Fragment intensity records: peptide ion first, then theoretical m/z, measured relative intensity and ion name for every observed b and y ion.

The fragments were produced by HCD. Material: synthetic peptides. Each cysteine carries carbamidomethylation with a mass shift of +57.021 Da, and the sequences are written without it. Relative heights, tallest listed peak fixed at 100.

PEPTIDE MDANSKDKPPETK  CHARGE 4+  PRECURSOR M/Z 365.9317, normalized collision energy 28
147.113 16 y1
237.632 3 y4 2+
247.075 7 b2
248.160 63 y2
286.158 72 y5 2+
343.857 3 y9 3+
350.205 7 y6 2+
377.203 3 y3
381.872 7 y10 3+
405.551 38 y11 3+
407.719 11 y7 2+
432.155 2 b4
443.893 85 y12 3+
471.766 11 y8 2+
474.256 81 y4
515.282 40 y9 2+
571.309 94 y5
572.304 100 y10 2+
607.822 18 y11 2+
699.404 6 y6
814.430 16 y7

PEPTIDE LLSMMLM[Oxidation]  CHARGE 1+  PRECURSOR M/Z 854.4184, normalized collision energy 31
166.053 70 y1
227.175 44 b2
279.137 100 y2
314.207 46 b3
410.178 39 y3
445.248 17 b4
541.218 15 y4
576.288 32 b5

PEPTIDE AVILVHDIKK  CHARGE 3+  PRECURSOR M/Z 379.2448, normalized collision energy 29
147.113 53 y1
171.113 55 b2
275.208 18 y2
284.197 2 b3
320.692 58 y5 2+
370.227 52 y6 2+
388.292 30 y3
426.769 60 y7 2+
483.311 51 y8 2+
503.319 37 y4
640.378 86 y5
739.446 100 y6
852.530 46 y7

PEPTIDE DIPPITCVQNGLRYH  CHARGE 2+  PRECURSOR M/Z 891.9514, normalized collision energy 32
156.077 10 y1
229.118 3 b2
319.140 2 y2
475.241 1 y3
624.301 3 y10 2+
645.347 2 y5
729.370 12 y12 2+
759.390 2 y6
777.896 100 y13 2+
887.448 4 y7
986.517 2 y8
1146.547 4 y9
1247.595 5 y10
1457.732 4 y12

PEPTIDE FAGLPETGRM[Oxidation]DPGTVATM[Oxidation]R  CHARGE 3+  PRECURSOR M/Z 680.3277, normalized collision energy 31
175.119 5 y1
219.113 35 b2
276.134 100 b3
389.218 7 b4
424.718 2 y8 2+
494.239 4 y4
593.308 2 y5
662.311 5 y12 2+
694.355 1 y6
712.835 7 y13 2+
751.377 2 y7
777.356 5 y14 2+
825.882 99 y15 2+
848.429 27 y8
910.935 14 y17 2+
946.454 5 y18 2+

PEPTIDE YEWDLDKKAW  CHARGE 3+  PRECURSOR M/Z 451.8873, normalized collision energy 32
205.097 100 y1
276.134 12 y2
293.113 15 b2
380.721 12 y6 2+
404.229 15 y3
438.235 15 y7 2+
531.274 15 y8 2+
532.324 15 y4
595.796 8 y9 2+
647.351 15 y5
760.435 12 y6
875.462 19 y7

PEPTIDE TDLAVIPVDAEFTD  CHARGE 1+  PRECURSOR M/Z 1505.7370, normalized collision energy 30
217.082 6 b2
330.166 37 b3
401.203 100 b4
500.271 95 b5
613.356 16 b6
893.389 78 y8
1006.473 16 y9

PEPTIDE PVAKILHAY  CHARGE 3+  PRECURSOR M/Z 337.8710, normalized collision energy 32
182.081 100 y1
197.128 82 b2
198.634 4 b4 2+
253.118 25 y2
255.176 2 b5 2+
268.166 44 b3
372.724 9 y6 2+
380.247 8 b7 2+
390.177 81 y3
396.261 10 b4
408.242 10 y7 2+
457.777 3 y8 2+
503.261 34 y4
509.345 6 b5
616.345 17 y5
622.429 2 b6
744.440 10 y6
815.477 8 y7

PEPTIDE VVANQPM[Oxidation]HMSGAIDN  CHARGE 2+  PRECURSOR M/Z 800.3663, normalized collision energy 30
133.061 53 y1
199.144 90 b2
248.088 100 y2
270.181 40 b3
361.172 22 y3
512.283 62 b5
576.262 17 y6
844.362 22 y8
1024.470 50 b9
1088.450 73 y10
1239.561 82 b12
1352.645 53 b13
1401.589 30 y13

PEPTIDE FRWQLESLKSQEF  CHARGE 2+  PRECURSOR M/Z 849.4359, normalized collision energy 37
166.086 48 y1
295.129 6 y2
304.177 35 b2
474.240 8 b7 2+
490.256 14 b3
618.315 25 b4
638.346 50 b10 2+
702.375 13 b11 2+
731.399 26 b5
860.441 89 b6
947.473 77 b7
1060.557 100 b8
1188.652 75 b9
1275.684 7 b10

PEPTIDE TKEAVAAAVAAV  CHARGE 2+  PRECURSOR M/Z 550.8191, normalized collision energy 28
118.086 29 y1
189.123 57 y2
230.150 5 b2
260.160 16 y3
336.190 3 b7 2+
359.193 2 b3
359.229 3 y4
371.708 33 b8 2+
421.243 53 b9 2+
430.230 4 b4
456.761 35 b10 2+
492.280 4 b11 2+
529.298 17 b5
572.340 4 y7
600.335 16 b6
671.372 30 b7
742.409 100 b8
841.478 80 b9
912.515 74 b10
983.552 27 b11